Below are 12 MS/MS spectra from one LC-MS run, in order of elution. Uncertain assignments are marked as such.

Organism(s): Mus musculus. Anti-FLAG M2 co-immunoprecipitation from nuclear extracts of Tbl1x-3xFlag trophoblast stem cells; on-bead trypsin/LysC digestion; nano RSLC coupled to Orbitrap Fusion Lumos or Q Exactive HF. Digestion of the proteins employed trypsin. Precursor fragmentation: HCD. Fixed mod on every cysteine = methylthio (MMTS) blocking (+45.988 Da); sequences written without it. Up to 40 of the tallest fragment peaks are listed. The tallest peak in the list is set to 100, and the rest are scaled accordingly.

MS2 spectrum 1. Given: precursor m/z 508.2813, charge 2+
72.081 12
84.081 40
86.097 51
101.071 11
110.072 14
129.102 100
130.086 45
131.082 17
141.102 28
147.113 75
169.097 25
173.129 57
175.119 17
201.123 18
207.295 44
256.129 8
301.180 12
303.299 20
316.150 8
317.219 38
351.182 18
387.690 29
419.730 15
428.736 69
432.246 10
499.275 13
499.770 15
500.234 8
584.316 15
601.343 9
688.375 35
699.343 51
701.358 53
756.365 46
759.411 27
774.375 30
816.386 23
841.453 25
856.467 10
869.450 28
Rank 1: RINAEDGLK
Assignment confidence: 0.98
Calculated mass: 1014.5458 Da; Share of listed intensity explained: 47%; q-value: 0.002; Protein's organism: Mus musculus
Marked peaks: {"y1": 147.113, "y3": 317.219, "y4": 432.246, "b5": 584.316, "b6": 699.343, "b7": 756.365, "b8": 869.450, "y1-H2O": 129.102, "y1-NH3": 130.086, "a8": 841.453, "precursor-H2O^2+": 499.275, "precursor-NH3^2+": 499.770, "imm K-NH3": 84.081, "imm L/I": 86.097}

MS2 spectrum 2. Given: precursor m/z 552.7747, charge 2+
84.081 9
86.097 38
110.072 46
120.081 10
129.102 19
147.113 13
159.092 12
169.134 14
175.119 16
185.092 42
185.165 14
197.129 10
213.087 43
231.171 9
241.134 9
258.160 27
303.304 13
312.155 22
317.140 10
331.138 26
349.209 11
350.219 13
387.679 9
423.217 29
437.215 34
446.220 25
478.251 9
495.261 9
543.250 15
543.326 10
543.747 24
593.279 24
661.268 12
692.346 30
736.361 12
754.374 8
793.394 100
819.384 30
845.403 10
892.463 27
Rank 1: DPVTVDETTK
Assignment confidence: 0.99
Calculated mass: 1103.5346 Da; Share of listed intensity explained: 42%; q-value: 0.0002; Protein's organism: Mus musculus
Marked peaks: {"y1": 147.113, "y3": 349.209, "y4": 478.251, "y5": 593.279, "y6": 692.346, "y7": 793.394, "y8": 892.463, "y9^2+": 495.261, "b2": 213.087, "b3": 312.155, "y1-H2O": 129.102, "a2": 185.092, "imm K-NH3": 84.081}

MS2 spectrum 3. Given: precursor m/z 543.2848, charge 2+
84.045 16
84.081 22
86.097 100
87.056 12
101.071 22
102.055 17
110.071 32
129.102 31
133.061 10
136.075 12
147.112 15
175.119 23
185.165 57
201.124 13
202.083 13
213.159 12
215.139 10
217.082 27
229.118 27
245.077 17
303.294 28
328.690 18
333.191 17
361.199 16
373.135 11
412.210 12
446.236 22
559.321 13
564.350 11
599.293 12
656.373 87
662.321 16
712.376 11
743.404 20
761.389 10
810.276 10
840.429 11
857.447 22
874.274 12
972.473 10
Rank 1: LDNSPISSPR
Assignment confidence: 0.99
Calculated mass: 1084.5513 Da; Share of listed intensity explained: 46%; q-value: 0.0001; Protein's organism: Mus musculus
Marked peaks: {"y1": 175.119, "y4": 446.236, "y5": 559.321, "y6": 656.373, "y6^2+": 328.690, "y7": 743.404, "y8": 857.447, "y9": 972.473, "b2": 229.118, "y8-NH3": 840.429, "a2": 201.124, "NS internal": 202.083, "imm L/I": 86.097, "imm N": 87.056}

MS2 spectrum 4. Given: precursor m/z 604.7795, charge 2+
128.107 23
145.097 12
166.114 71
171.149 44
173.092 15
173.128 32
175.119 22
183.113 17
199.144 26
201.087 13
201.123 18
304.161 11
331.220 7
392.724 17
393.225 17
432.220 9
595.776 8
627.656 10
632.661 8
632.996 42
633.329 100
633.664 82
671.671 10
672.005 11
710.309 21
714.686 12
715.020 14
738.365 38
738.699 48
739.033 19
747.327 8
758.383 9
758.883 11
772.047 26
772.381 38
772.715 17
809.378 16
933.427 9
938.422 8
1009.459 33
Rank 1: QFSVQAEDER
Assignment confidence: 0.90
Calculated mass: 1207.5469 Da; Share of listed intensity explained: 6%; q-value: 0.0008; Protein's organism: Mus musculus
Marked peaks: {"y1": 175.119, "y2": 304.161, "y6": 747.327, "y8": 933.427, "precursor-H2O^2+": 595.776}
Likely co-fragmented peptide: VVAEVYDQER (2+, m/z 604.30): b2 199.144, y3 432.220, y5 710.309, y6 809.378, y7 938.422, y8 1009.459

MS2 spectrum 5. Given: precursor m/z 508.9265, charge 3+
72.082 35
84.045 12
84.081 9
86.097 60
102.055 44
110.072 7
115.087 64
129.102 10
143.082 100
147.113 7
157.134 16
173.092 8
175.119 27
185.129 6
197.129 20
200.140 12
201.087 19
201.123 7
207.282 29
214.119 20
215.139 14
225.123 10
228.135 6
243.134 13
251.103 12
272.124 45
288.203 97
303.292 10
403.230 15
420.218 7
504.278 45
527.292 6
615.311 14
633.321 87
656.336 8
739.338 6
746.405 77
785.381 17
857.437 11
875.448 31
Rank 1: VNLGENIEEAHATK
Assignment confidence: 0.90
Calculated mass: 1523.7580 Da; Share of listed intensity explained: 23%; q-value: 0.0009; Protein's organism: Mus musculus
Marked peaks: {"y1": 147.113, "y5": 527.292, "y6": 656.336, "y7": 785.381, "b2": 214.119, "y1-H2O": 129.102, "imm V": 72.082, "imm E-H2O": 84.045, "imm K-NH3": 84.081, "imm L/I": 86.097, "imm E": 102.055, "imm H": 110.072}
Likely co-fragmented peptide: AAELETDIR (2+, m/z 509.26): b2 143.082, y1 175.119, b3 272.124, y2 288.203, y3 403.230, y4 504.278, y5 633.321, y6 746.405, y7 875.448

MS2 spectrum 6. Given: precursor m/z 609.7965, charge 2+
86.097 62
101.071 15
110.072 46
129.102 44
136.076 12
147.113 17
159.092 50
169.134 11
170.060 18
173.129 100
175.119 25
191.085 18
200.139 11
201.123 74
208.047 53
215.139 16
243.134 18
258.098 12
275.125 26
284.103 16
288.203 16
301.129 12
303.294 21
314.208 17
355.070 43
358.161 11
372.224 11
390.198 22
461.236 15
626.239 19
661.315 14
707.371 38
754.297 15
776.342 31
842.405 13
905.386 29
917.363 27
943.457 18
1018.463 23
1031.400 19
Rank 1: SLLEDAEAKNE
Assignment confidence: 0.99
Calculated mass: 1217.5776 Da; Share of listed intensity explained: 38%; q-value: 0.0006
Marked peaks: {"y3": 390.198, "y4": 461.236, "y6": 661.315, "y7": 776.342, "y8": 905.386, "y9": 1018.463, "b2": 201.123, "b3": 314.208, "a2": 173.129, "LED internal": 358.161, "imm L/I": 86.097}

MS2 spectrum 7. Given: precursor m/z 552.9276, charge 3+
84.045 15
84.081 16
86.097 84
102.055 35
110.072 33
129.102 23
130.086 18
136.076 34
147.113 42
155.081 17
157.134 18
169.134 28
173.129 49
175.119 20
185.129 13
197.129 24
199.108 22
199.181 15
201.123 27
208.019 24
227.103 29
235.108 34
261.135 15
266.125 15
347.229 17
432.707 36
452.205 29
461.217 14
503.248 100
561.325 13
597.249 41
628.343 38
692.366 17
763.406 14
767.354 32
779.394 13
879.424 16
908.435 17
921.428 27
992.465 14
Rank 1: HQWPSEEASMDLVK
Assignment confidence: 0.90
Calculated mass: 1655.7614 Da; Share of listed intensity explained: 31%; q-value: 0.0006; Protein's organism: Mus musculus
Marked peaks: {"y1": 147.113, "y6": 692.366, "y7": 763.406, "b2": 266.125, "b3": 452.205, "y1-H2O": 129.102, "y1-NH3": 130.086, "imm E-H2O": 84.045, "imm K-NH3": 84.081, "imm L/I": 86.097, "imm E": 102.055, "imm H": 110.072}

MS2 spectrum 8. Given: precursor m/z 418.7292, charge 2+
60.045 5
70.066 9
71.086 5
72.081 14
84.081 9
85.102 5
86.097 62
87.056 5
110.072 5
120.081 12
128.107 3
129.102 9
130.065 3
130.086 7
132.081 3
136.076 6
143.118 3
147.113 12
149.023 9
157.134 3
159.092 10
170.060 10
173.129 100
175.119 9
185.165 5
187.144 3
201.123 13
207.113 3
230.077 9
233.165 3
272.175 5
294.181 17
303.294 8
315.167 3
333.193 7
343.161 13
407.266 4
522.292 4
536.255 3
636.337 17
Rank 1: SINDIFK
Assignment confidence: 0.99
Calculated mass: 835.4440 Da; Share of listed intensity explained: 69%; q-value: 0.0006; Protein's organism: Mus musculus
Marked peaks: {"y1": 147.113, "y2": 294.181, "y3": 407.266, "y4": 522.292, "y5": 636.337, "b2": 201.123, "b3": 315.167, "y1-H2O": 129.102, "y1-NH3": 130.086, "a1": 60.045, "a2": 173.129, "ND internal": 230.077, "IND internal": 343.161, "imm K-NH3": 84.081, "imm L/I": 86.097, "imm N": 87.056, "imm F": 120.081}

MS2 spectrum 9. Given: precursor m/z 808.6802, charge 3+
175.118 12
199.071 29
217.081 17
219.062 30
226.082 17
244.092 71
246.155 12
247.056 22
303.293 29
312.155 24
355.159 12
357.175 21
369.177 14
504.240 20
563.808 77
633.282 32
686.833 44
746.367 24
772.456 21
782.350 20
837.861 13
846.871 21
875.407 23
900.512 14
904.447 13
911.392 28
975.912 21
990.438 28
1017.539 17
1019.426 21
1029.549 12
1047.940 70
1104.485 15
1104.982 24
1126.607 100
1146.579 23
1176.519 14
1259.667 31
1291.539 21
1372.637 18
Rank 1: ESLGSEEESGKDWDELEEEAR
Assignment confidence: 0.99
Calculated mass: 2423.0248 Da; Share of listed intensity explained: 47%; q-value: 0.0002
Marked peaks: {"y1": 175.118, "y2": 246.155, "y4": 504.240, "y5": 633.282, "y6": 746.367, "y7": 875.407, "y8": 990.438, "y9": 1176.519, "y10": 1291.539, "y13^2+": 782.350, "y14^2+": 846.871, "y15^2+": 911.392, "y16^2+": 975.912, "y17^2+": 1019.426, "y18^2+": 1047.940, "y19^2+": 1104.485, "b2": 217.081, "y14-H2O^2+": 837.861, "b2-H2O": 199.071, "b3-H2O": 312.155, "b4-H2O": 369.177, "y19^2+ isotope": 1104.982}
Likely co-fragmented peptide: ENPCPEQGDVIQIK (2+, m/z 808.38): b2 244.092, y7 772.456, y8 900.512, y9 1029.549, y10 1126.607

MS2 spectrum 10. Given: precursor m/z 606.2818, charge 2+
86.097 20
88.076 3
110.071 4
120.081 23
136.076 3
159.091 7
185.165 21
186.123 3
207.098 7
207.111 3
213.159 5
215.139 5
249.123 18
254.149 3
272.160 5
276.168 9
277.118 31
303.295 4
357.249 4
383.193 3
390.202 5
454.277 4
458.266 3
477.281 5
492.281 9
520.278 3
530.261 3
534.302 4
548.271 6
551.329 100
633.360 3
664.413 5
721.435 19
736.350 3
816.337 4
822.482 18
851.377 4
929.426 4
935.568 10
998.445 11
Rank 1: NPALTDIYCR
Assignment confidence: 0.60
Other possibilities: something unlisted (0.40)
Marked peaks: {"y6": 816.337, "y7": 929.426, "imm L/I": 86.097, "imm Y": 136.076}
Likely co-fragmented peptide: LVFDDEPTFK (2+, m/z 605.80): b2 213.159, y4 492.281, y6 736.350, y7 851.377, y8 998.445

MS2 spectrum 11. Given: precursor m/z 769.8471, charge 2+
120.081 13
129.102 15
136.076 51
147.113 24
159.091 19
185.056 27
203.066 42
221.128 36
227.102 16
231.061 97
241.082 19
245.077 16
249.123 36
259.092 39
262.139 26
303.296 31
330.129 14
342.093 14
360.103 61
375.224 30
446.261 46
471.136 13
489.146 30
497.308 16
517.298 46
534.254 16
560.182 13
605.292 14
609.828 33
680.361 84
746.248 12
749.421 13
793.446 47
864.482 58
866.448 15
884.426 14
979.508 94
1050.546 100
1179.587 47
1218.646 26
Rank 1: DDEEADAIYAALDK
Assignment confidence: 0.99
Calculated mass: 1537.6784 Da; Share of listed intensity explained: 76%; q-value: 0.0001; Protein's organism: Mus musculus
Marked peaks: {"y1": 147.113, "y2": 262.139, "y3": 375.224, "y4": 446.261, "y5": 517.298, "y6": 680.361, "y7": 793.446, "y8": 864.482, "y9": 979.508, "y10": 1050.546, "y11": 1179.587, "b2": 231.061, "b3": 360.103, "b4": 489.146, "b5": 560.182, "b7": 746.248, "y1-H2O": 129.102, "b3-H2O": 342.093, "b4-H2O": 471.136, "a2": 203.066, "EE-H2O internal": 241.082, "DE internal": 245.077, "EE internal": 259.092, "EEA internal": 330.129, "imm Y": 136.076}

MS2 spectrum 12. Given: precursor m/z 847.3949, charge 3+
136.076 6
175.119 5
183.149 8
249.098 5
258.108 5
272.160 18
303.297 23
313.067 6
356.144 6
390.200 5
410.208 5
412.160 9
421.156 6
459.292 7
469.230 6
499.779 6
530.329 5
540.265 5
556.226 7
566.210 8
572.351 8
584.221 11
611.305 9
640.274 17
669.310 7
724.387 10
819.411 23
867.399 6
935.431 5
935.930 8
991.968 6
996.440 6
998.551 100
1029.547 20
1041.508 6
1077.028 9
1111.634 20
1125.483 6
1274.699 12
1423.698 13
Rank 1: [Gln->pyro-Glu]-QHYIDLNEEEQEPLPAELCLK
Assignment confidence: 0.90
Calculated mass: 2539.1611 Da; Share of listed intensity explained: 23%; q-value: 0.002; Protein's organism: Mus musculus
Marked peaks: {"y7": 819.411, "y7^2+": 410.208, "y9": 1029.547, "b2": 249.098, "b3": 412.160, "b5": 640.274, "b7": 867.399, "b8": 996.440, "b9": 1125.483, "imm Y": 136.076}
Likely co-fragmented peptide: TGLCYLPEELAALQK (2+, m/z 847.93): b3 272.160, b4 421.156, y4 459.292, y5 530.329, b5 584.221, y9 998.551, y10 1111.634, y11 1274.699, y12 1423.698